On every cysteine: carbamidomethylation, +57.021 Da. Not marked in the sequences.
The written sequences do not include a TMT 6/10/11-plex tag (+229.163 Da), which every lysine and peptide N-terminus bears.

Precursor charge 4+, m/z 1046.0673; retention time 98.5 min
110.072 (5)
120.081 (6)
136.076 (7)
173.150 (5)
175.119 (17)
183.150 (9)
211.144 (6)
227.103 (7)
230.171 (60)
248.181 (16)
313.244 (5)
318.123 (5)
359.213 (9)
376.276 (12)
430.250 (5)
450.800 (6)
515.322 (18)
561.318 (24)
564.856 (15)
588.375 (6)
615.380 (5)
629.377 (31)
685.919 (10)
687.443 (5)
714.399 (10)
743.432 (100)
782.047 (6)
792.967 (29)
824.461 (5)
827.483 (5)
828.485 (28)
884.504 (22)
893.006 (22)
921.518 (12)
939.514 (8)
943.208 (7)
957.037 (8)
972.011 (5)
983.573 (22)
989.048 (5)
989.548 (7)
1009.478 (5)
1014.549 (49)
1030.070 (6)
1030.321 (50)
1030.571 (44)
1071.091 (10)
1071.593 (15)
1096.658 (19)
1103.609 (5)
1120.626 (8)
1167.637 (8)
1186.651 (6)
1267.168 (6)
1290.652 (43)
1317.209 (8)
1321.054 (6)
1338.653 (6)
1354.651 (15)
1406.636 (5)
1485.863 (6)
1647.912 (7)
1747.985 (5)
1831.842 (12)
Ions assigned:
- y1+ +R, 175.119
- y4+ +IIC, 561.318
- y11+, 1354.651
- b1+ +E, 359.213
- b2+ +A, 430.250
- b4++ +LK, 450.800
- b5++ +E, 515.322
- b6++ +V, 564.856
- b7++ +E, 629.377
- b8++ +L, 685.919
- b9+ +D, 1485.863
- b9++, 743.432
- b10++ +V, 792.967
- b11++ +A, 828.485
- b12++ +E, 893.006
- b13++ +G, 921.518
- b14++ +A, 957.037
- b15++ +D, 1014.549
- b16++ +I, 1071.091
- b17++ +V, 1120.626
- b20+++ +MVK, 943.208
- y2-NH3+, 318.123
- y8-CH4SO+, 1009.478
- y12-CH4SO+, 1647.912
- y21-NH3++, 1290.652
- precursor-CH4SO++++, 1030.070
- internal MVK, 588.375
- internal VMVK, 687.443
- Y immonium, 136.076
- whole tag, 230.171
- b16++ isotope, 1071.593
Rank 1: EALKEVELDVAEGADIVMVKPALSYM[Oxidation]DIICR
Confidence in the match: 90%
Next best: EALKEVELDVAEGADIVM[Oxidation]VKPALSYMDIICR (prob. 10%)
These differ only in where the modification sits.
Precursor error: -1.0 ppm
Intensity explained: 63%
Species: Synechococcus elongatus
Observed mass: 4180.240 Da
Residues whose order the peaks leave open: L3-K4, M18-K20, P21-D27, I28-C30

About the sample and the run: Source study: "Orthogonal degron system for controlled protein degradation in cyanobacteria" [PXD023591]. The biological material was derived from Synechococcus elongatus PCC 7942 = FACHB-805. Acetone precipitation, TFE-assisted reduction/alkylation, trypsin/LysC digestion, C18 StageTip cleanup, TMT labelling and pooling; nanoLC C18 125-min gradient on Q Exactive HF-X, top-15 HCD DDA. Sample details: strain: PCC 7942; method: TMT labelling, nanoLC-MS/MS Q Exactive HF-X, HCD DDA; mixed conditions: uninduced, 2 h induced, 4 h induced degron system (3 replicates each). Proteolytic enzyme: trypsin.